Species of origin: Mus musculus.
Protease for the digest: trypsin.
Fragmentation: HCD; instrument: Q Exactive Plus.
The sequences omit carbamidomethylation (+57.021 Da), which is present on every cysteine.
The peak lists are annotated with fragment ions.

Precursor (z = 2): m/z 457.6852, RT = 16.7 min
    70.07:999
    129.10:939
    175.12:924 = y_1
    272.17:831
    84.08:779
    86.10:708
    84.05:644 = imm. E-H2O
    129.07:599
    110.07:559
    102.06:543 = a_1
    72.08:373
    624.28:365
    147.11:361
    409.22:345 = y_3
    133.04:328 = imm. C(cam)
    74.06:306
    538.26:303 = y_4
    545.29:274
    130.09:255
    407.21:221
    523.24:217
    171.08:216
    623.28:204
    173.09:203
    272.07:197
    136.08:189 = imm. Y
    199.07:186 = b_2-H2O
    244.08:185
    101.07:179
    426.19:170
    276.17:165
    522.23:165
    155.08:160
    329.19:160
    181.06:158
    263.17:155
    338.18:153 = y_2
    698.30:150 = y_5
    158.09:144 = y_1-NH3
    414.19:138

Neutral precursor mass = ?
It is 913.356 Da, since (m/z − 1.00728) × 2 gives that value.

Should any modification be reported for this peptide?
No modifications to list.

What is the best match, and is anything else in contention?
ESCEAYR
Conf.: 99%